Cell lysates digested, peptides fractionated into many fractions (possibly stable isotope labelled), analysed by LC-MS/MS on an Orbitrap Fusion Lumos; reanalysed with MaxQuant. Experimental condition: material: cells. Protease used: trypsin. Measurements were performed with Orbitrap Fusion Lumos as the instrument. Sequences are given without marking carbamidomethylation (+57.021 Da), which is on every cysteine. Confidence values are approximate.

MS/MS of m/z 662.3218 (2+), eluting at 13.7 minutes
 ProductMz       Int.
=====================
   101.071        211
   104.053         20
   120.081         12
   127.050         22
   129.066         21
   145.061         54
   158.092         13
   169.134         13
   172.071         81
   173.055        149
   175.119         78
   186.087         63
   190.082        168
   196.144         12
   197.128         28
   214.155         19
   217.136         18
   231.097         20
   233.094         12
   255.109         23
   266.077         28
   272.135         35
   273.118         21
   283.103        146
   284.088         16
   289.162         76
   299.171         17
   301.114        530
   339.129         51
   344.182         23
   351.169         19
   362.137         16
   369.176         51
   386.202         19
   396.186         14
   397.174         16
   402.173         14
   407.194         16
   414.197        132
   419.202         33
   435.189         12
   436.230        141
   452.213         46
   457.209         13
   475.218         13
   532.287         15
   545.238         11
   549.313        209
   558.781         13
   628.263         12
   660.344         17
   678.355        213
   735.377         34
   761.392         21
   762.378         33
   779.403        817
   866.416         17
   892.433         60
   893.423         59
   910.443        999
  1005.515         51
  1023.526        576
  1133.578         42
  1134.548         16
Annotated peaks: 101.07 is imm Q, 104.05 is imm M, 120.08 is imm F, 145.06 is a2, 158.09 is y1-NH3, 173.06 is b2, 175.12 is y1, 186.09 is int GQ, 231.10 is int TE, 233.09 is int MT, 272.14 is y2-NH3, 273.12 is a3, 283.10 is b3-H2O, 284.09 is b3-NH3, 289.16 is y2, 299.17 is int GQL, 301.11 is b3, 344.18 is int TEL, 362.14 is int MTE, 386.20 is a4, 396.19 is b4-H2O, 397.17 is b4-NH3, 414.20 is b4, 419.20 is y3-NH3, 436.23 is y3, 475.22 is int LMTE, 532.29 is y4-NH3, 545.24 is b5, 549.31 is y4, 660.34 is y5-H2O, 678.36 is y5, 761.39 is y6-H2O, 762.38 is y6-NH3, 779.40 is y6, 892.43 is y7-H2O, 893.42 is y7-NH3, 910.44 is y7, 1005.52 is y8-H2O, 1023.53 is y8, 1133.58 is y9-H2O
Best candidate: DGQLMTELFNR
Reliability: firm, 99%
Mods: none
Molecular formula: C56H90N16O19S
Error: +0.1 ppm
Backbone bonds with an ion: 9 of 10
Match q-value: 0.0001